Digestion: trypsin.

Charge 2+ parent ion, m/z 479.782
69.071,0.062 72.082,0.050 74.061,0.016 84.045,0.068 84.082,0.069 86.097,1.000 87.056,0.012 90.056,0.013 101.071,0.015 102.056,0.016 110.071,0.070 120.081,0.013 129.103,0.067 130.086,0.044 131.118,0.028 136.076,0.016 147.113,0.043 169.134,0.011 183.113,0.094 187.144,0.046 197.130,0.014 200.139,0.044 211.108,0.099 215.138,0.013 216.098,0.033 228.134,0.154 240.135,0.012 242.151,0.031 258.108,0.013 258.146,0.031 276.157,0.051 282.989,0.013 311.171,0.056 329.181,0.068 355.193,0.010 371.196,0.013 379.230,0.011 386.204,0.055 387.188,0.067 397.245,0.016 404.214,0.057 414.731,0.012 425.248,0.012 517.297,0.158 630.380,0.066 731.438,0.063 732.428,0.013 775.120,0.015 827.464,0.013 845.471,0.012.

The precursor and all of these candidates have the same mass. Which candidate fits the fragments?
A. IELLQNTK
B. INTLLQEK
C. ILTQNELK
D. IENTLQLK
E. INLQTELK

Answer B: INTLLQEK. The number of matched b and y ions is 2 for A, 9 for B, 2 for C, 2 for D and 4 for E.

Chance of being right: 0.99
Fragment assignments: 86.097 immonium L/I, 517.297 y4+, 228.134 b2+, 211.108 b2-NH3+, 84.082 immonium K-NH3, 84.045 immonium E-H2O, 329.181 b3+, 129.103 y1-H2O+, 387.188 y3-NH3+, 630.380 y5+, 731.438 y6+, 404.214 y3+, 311.171 b3-H2O+, 386.204 y3-H2O+, 276.157 y2+, 187.144 internal TL-CO, 200.139 a2+, 130.086 y1-NH3+, 147.113 y1+, 216.098 internal NT, 242.151 internal LQ, 258.146 y2-H2O+, 102.056 immonium E, 74.061 immonium T, 101.071 immonium Q, 197.130 internal TL-H2O, 215.138 internal TL, 827.464 y7-H2O+, 258.108 internal QE, 414.731 y7-NH3++, 87.056 immonium N, 845.471 y7+